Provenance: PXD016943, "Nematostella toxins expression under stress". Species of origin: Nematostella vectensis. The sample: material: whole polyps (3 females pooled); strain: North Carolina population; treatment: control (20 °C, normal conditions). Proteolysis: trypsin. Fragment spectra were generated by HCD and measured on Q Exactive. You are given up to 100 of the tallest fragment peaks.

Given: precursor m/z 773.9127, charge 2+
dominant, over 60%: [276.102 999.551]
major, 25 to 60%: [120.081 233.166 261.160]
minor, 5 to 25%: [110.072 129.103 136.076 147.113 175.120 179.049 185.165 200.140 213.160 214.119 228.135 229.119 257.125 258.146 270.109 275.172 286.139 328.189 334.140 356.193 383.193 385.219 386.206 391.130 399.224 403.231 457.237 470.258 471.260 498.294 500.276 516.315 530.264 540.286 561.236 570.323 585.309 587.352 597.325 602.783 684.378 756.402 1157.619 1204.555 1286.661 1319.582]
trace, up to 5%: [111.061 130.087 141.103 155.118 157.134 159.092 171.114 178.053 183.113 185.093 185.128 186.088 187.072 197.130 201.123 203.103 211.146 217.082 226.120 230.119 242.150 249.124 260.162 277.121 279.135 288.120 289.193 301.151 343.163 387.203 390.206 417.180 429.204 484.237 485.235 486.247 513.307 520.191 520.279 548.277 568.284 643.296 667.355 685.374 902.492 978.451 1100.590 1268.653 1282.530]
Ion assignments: y1+ at 147.113, y2+ at 275.172, y3+ at 403.231, y4+ at 516.315, y5+ at 587.352, y8+ at 902.492, y9+ at 999.551, y9++ at 500.276, y10+ at 1100.590, y11+ at 1157.619, y12+ at 1286.661, b2+ at 261.160, b3+ at 390.206, b5+ at 548.277, y1-H2O+ at 129.103, y1-NH3+ at 130.087, y2-NH3+ at 258.146, y3-H2O+ at 385.219, y3-NH3+ at 386.206, y5-NH3+ at 570.323, y12-H2O+ at 1268.653, b5-H2O+ at 530.264, a2+ at 233.166, a5+ at 520.279, int(EGT-H2O) at 270.109, int(TPS) at 286.139, int(EGT) at 288.120, int(FEG) at 334.140, int(GTPS) at 343.163, int(PSEVAI) at 597.325, imm. F at 120.081
Top candidate: LFEGTPSEVAIQQK (confidence 0.99)
Mods: none
Chemical formula: C69H111N17O23
Calculated mass: 1545.8039 Da
Precursor error: +4.5 ppm
Cleavages seen: 10 of 13
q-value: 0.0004
Neutral mass: 1545.811 Da
Specificity: one end was not made by the enzyme
Stretches of unproven order: L1-F2, S7-V9